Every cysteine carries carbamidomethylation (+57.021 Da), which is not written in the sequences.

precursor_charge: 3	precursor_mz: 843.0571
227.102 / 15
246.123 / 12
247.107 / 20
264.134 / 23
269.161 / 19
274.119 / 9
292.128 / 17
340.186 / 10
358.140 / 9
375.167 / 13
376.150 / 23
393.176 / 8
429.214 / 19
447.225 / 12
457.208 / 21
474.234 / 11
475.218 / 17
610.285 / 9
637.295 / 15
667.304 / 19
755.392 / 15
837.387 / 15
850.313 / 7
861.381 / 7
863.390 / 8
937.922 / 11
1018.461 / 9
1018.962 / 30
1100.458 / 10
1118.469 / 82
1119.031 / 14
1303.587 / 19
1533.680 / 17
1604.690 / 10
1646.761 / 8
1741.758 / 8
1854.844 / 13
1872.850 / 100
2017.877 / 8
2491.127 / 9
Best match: QYTVYPEITEGKPCGHGPEDHI
Posterior probability: 99%
Other contenders: nothing close
Modifications: only the fixed ones; Calculated mass: 2526.1485 Da; Precursor mass error: +0.4 ppm; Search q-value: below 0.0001; Source protein: tyrosinase (SMACR_01459, A0A8S8ZTB1); Protein positions: 723-744; Protein's organism: Sordaria macrospora; Precursor neutral mass: 2526.149 Da; Order not shown by the fragments: Q1-Y2, P6-E7, T9-E10, G11-K12, P13-C14, G15-H16, P18-D20, H21-I22
Matched peaks: y17 at 1872.850, y10 at 1118.469, a2 at 264.134, b3-NH3 at 376.150, y12 at 1303.587, y2 at 269.161, y6 at 667.304, y14 at 1533.680, b2 at 292.128, b4-NH3 at 475.218, int PE at 227.102, b5-H2O at 637.295, prec-NH3+++ at 837.387, b3-H2O at 375.167, y17-H2O at 1854.844, b4-H2O at 474.234, int PEI at 340.186, y10-H2O at 1100.458, y18++ at 1018.461, b2-H2O at 274.119, y5 at 610.285, b3 at 393.176, y15 at 1646.761, b7-H2O at 863.390, y8 at 861.381

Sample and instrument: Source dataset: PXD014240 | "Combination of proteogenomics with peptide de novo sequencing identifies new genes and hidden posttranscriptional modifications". Organism of origin: Sordaria macrospora. The sample: strain: R19027 (wild type); genotype: wild type; genome: PRJNA391581; material: mycelium; time: 7 days; medium: BMM liquid medium; method: trypsin digestion, pH 8. The proteins were cleaved with trypsin.